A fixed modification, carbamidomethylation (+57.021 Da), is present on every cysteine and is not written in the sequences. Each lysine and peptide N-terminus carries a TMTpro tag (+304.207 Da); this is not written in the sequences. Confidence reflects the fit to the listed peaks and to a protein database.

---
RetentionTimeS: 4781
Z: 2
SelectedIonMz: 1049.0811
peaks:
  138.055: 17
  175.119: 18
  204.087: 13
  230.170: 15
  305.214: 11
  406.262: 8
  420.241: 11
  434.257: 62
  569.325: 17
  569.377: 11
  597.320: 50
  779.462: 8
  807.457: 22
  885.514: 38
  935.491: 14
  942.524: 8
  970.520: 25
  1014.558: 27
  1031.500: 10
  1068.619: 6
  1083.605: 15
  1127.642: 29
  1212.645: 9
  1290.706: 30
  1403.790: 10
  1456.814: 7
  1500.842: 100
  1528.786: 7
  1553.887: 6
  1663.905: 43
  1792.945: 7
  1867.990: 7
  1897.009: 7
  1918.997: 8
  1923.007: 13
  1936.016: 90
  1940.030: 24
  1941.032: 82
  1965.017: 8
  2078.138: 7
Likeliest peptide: EYPLYIEGSATPVVVR
Certainty: 99%
Close rivals: none found
Modifications: only the fixed ones
Calculated mass: 2096.1478 Da
Precursor mass error: -0.1 ppm
Intensity explained: 61%
Backbone bonds with an ion: 9 of 15
Residues the ladder does not order: G8-T11, P12-V15
Peak labels:
- y1, 175.119
- y5, 569.377
- y9, 885.514
- y10, 1014.558
- y11, 1127.642
- y12, 1290.706
- y13, 1403.790
- y14, 1500.842
- y15, 1663.905
- b1, 434.257
- b2, 597.320
- b4, 807.457
- b5, 970.520
- b6, 1083.605
- b7, 1212.645
- b11, 1528.786
- a1, 406.262
- a2, 569.325
- a4, 779.462
- a5, 942.524
- intact tag, 305.214

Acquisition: The sample originates from Rattus norvegicus. The sample: material: hippocampus; time: young adult (8 weeks old at start); tmt mix: ethanol gavage and water gavage rats; fraction: 23. Proteins were digested with trypsin. The data come from Q Exactive HF.